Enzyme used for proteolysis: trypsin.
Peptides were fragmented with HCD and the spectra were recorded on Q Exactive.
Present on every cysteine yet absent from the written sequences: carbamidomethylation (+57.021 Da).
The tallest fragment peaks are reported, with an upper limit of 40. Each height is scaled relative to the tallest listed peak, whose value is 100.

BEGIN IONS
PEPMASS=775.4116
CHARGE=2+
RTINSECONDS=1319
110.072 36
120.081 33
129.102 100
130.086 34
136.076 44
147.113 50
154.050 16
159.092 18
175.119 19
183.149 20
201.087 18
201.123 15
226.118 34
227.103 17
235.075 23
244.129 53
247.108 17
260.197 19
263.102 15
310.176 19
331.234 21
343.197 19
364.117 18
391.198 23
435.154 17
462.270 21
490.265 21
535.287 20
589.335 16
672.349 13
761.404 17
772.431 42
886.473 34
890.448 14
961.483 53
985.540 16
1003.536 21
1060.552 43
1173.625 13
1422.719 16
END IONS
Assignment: KDFVVAETAEEALK
Est. probability: 99%
Mods: none
Error: +3.3 ppm
Intensity explained: 51%
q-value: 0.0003
Order not fixed by the main ion series: K1-D2, A6-E7, T8-E11
Assignments:
120.081,imm F
129.102,y1-H2O
130.086,y1-NH3
147.113,y1
201.087,int AE
226.118,b2-H2O
227.103,b2-NH3
244.129,b2
260.197,y2
263.102,int DF
331.234,y3
391.198,b3
462.270,a4
490.265,b4
589.335,b5
761.404,y7
1060.552,y10